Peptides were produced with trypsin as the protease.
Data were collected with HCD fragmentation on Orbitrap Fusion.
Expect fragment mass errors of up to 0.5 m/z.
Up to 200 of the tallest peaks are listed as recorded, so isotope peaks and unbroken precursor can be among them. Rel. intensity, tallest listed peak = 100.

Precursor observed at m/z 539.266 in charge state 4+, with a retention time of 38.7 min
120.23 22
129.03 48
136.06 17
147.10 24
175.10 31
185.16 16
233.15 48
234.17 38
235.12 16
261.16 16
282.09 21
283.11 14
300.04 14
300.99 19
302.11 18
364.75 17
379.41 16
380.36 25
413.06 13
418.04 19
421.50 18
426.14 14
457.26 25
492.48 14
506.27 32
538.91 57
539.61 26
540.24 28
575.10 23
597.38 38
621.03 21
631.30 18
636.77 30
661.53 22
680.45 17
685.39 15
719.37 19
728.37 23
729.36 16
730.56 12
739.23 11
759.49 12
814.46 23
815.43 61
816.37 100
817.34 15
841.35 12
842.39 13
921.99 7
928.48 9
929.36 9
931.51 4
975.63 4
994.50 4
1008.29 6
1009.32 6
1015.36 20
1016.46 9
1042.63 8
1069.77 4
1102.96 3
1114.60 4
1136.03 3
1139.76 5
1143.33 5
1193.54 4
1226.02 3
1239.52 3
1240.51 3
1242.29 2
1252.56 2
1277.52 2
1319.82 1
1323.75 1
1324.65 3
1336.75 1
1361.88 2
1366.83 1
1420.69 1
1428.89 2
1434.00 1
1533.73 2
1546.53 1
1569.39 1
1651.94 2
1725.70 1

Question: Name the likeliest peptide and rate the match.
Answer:
1) KLTDHMDAVQSSIMGHVER, probability 99%

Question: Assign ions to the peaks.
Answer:
175.10,y1
364.75,y6++
421.50,y7++ or b7++
506.27,b9++
597.38,y5
728.37,y6
841.35,b7 or y7
928.48,y8
994.50,b9-NH3
1015.36,y9
1016.46,y9 isotope

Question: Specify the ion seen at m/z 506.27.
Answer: m/z 506.27 is labelled b9++, which refers to the first 9 residues (KLTDHMDAV), charge 2+.

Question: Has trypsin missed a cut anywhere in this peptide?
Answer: Total missed: 1 (after K1).

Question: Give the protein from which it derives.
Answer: Enhancer of mRNA-decapping protein 4 (edc4, Q7ZXT3), residues 964 to 982 (not unique: other genes encoding it, 2).